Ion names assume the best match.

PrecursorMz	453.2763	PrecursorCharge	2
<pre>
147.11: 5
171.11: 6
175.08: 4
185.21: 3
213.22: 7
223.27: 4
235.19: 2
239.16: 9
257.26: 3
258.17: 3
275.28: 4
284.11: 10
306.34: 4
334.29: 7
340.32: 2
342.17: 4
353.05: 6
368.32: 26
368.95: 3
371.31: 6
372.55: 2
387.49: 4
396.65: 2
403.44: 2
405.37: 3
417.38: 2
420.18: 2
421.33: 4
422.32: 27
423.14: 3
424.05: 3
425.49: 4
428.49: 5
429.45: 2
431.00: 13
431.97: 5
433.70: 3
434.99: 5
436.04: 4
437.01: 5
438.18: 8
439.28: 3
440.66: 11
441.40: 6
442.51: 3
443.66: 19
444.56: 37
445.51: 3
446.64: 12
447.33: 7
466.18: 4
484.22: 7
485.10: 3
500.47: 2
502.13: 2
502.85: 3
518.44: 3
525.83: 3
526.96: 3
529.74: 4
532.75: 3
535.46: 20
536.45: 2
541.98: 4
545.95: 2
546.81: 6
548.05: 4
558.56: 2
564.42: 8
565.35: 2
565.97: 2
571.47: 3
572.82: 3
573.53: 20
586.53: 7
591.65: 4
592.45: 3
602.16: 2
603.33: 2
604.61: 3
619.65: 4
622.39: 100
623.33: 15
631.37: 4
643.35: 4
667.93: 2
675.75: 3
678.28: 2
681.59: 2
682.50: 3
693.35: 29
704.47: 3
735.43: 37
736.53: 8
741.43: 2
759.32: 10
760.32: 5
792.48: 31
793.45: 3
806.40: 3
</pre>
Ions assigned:
147.11 y1
275.28 y2
422.32 y3
535.46 y4
622.39 y5
735.43 y6
368.32 y6^2+
792.48 y7
171.11 b2
284.11 b3
371.31 b4
484.22 b5
631.37 b6
759.32 b7
741.43 b7-H2O
444.56 parent-H2O^2+
423.14 y3 isotope
485.10 b5 isotope
536.45 y4 isotope
623.33 y5 isotope
736.53 y6 isotope
760.32 b7 isotope
793.45 y7 isotope
Likeliest peptide: LGISLFQK
Probability: 0.95
Modifications: none
Chemical formula: C43H72N10O11
Monoisotopic mass: 904.5382 Da
Share of listed intensity explained: 51%
Neutral mass: 904.538 Da

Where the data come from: Organisms in this study: Bathymodiolus thermophilus and Bathymodiolus azoricus. Experimental condition: material: gill tissue. Proteolytic enzyme: trypsin. Low-resolution MS/MS; allow 0.5 m/z on fragment masses.